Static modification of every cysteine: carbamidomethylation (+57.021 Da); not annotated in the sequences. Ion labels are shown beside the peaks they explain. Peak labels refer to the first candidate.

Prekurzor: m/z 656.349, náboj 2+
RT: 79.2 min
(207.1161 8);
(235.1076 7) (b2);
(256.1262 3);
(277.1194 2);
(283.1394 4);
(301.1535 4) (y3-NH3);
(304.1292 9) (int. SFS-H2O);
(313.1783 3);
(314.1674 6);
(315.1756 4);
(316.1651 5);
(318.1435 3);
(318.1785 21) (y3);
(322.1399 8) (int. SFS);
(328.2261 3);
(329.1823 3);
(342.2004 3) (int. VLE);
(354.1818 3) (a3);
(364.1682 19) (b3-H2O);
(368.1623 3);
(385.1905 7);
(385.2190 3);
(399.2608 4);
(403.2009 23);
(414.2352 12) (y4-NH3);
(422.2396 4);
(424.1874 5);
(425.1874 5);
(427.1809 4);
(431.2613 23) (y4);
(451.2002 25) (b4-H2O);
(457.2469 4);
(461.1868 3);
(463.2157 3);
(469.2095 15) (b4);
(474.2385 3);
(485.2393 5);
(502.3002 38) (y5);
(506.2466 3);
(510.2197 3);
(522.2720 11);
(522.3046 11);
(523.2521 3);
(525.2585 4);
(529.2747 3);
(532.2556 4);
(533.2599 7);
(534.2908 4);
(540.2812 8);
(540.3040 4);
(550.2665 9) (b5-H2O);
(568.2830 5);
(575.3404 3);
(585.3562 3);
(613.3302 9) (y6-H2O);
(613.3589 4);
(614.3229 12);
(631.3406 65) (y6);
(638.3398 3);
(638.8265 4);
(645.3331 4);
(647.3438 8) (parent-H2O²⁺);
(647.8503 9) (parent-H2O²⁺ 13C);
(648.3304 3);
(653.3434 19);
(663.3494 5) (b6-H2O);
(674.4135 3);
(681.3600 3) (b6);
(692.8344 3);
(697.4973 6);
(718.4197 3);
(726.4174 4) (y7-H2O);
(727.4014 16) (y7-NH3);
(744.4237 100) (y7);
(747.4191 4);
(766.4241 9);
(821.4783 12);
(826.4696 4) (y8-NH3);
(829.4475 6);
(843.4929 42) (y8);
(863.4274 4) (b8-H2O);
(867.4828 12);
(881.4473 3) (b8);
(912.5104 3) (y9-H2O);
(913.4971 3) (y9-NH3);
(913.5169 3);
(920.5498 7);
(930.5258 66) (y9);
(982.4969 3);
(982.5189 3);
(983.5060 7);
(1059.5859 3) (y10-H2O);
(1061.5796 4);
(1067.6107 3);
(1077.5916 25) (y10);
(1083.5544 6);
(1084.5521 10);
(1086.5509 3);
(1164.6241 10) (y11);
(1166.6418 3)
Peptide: FSFSVLEALNGK
Probability correct: 99%
PTMs: none | Calculated mass: 1310.6871 Da | Cleavages seen: 9 of 11 | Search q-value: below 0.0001 | Precursor neutral mass: 1310.683 Da | Stretches of unproven order: N10-K12
Apparently also in the isolation window: LNTDTIMSIFR [z=2] - 329.1823 = b3, 522.3046 = y4, 653.3434 = y5, 766.4241 = y6, 982.4969 = y8, 1083.5544 = y9

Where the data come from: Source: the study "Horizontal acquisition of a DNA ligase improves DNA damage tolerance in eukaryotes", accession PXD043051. Sampled organism(s): Adineta vaga. The sample: material: whole animal soluble protein extract. Peptides were produced with trypsin as the protease. The experiment used timsTOF Pro as its mass spectrometer.